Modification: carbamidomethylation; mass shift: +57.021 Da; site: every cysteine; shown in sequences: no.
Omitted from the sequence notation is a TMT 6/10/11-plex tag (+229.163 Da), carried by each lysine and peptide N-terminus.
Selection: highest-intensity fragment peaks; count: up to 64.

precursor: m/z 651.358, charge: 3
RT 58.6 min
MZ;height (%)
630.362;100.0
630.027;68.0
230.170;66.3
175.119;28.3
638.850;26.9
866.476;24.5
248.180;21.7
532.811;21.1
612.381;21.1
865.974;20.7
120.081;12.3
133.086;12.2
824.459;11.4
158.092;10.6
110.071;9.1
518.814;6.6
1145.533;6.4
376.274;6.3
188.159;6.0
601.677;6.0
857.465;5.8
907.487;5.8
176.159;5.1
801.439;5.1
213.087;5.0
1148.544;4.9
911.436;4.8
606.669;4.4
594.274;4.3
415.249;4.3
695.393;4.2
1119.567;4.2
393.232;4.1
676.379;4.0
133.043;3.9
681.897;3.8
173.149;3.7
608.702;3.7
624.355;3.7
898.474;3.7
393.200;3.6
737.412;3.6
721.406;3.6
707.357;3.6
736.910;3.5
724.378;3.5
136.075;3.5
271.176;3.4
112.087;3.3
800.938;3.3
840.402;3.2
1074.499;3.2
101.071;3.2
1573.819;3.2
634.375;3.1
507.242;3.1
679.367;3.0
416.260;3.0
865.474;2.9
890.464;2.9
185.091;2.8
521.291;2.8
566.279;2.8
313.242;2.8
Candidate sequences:
1. M(+31.99)NSLKPDLM(+15.99)QLR | 90%
Bonds covered: 9 of 11
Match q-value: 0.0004
Organism: Mus musculus
Precursor neutral mass: 1951.052 Da
Stretches of unproven order: P6-D7, Q10-L11
Peaks accounted for: imm(Q) at 101.071, imm(R-NH3) at 112.087, y1-NH3 at 158.092, y1 at 175.119, whole tag at 230.170, y2-NH3 at 271.176, b1 at 393.200, y3 at 416.260, b2 at 507.242, b5++ at 532.811, a3 at 566.279, b3 at 594.274, y5-CH4SO at 612.381, prec-CH4SO+++ at 630.027, prec-CH4SO+++ 13C at 630.362, b7++ at 638.850, y5 at 676.379, a4 at 679.367, b8++ at 695.393, b4 at 707.357, y7-CH4SO at 824.459

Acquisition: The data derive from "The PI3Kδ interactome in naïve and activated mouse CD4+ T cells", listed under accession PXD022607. Organism: Mus musculus. Sample details: material: CD4+ T cell blasts; extract: streptavidin affinity purification; mixed: p110δ-AviTag vs control pull-down, unstimulated vs TCR-stimulated. The sample was digested using trypsin. Instrument: Q Exactive Plus (fragmentation by HCD).